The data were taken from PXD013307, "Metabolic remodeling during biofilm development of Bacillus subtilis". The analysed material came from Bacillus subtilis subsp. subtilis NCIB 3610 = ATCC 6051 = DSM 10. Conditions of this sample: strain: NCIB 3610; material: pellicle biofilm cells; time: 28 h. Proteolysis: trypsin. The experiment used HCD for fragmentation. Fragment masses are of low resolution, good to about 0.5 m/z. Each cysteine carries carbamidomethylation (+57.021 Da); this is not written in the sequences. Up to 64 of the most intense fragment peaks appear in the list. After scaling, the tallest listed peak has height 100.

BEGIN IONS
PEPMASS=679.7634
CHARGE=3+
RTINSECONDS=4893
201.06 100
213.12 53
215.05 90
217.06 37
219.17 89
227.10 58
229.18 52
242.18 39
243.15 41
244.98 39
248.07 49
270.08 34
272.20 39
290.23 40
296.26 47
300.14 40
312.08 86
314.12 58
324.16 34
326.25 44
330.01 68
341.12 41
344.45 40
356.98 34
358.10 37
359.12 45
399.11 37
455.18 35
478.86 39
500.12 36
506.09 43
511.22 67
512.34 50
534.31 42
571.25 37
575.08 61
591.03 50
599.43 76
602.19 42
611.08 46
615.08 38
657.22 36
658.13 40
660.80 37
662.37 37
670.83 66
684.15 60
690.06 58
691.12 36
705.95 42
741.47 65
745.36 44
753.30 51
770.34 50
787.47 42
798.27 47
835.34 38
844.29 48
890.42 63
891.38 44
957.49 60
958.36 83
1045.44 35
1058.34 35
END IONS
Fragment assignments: 957.49 -> y10, 705.95 -> y15^2, 741.47 -> y16^2 +A, 798.27 -> y17^2 +L, 217.06 -> b2 +DT, 330.01 -> b3 +I, 684.15 -> b7
Sequences that fit: {"DTILLAGLGLIGGSIALAIKK": 0.90}
PTMs: none
Monoisotopic mass: 2036.2609 Da
Error: +3.7 ppm
Cleavages seen: 7 of 20
Species: Bacillus subtilis
Observed mass: 2036.268 Da
Residues the ladder does not order: D1-T2, L8-I11, G12-K21